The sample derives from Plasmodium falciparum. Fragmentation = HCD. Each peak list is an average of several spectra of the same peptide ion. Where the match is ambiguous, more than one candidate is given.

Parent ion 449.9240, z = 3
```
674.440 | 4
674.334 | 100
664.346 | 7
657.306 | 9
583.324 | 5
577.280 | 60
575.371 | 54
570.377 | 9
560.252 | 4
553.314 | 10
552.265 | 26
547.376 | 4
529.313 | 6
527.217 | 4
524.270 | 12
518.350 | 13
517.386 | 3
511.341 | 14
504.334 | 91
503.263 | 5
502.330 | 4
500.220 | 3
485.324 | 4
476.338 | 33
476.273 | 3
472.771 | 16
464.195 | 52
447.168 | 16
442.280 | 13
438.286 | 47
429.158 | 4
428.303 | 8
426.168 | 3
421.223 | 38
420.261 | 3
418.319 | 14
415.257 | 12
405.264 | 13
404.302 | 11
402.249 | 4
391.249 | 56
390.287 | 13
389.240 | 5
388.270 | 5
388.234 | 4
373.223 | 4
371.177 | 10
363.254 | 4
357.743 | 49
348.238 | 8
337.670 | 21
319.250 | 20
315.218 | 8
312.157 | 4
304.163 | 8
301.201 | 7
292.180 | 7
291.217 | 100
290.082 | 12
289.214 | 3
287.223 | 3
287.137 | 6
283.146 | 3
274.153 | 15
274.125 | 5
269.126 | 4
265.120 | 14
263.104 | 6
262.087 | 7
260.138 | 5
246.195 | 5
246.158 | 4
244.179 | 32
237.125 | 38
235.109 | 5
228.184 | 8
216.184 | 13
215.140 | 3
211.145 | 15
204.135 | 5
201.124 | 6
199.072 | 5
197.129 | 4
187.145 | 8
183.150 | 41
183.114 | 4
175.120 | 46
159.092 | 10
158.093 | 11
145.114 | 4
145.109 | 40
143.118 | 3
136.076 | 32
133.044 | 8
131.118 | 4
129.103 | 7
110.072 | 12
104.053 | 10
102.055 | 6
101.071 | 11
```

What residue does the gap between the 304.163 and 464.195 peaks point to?
With a residue mass of 160.031, cysteine (C) with carbamidomethylation matches the gap of 160.032.

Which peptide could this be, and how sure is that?
* (itraq4)-VFLAVPLC(cam)ER [99%]

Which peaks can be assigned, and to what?
y5 (674.334), b3 (504.334), y4 (577.280), b2 (391.249), b4 (575.371), y3 (464.195), y1 (175.120), int. PL-28 (183.150), whole tag (145.109), a3 (476.338), b1 (244.179), y5^2 (337.670), y3-17 (447.168), int. PL (211.145), a1 (216.184), int. C(cam)E (290.082), y1-17 (158.093), int. PLC(cam) (371.177), y5-17 (657.306), y2 (304.163), Imm-C(cam) (133.044), int. C(cam)E-28 (262.087), y2-17 (287.137), Imm-E (102.055), int. LC(cam) (274.125), y4-17 (560.252), int. VP (197.129), a2 (363.254), b5 (674.440), a4 (547.376), int. PLC(cam)E (500.220)

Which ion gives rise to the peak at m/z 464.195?
Ion: y3. m/z: 464.195. Corresponds to the last 3 residues (CER), charge 1+.

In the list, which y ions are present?
y1, y2, y3, y4 and y5.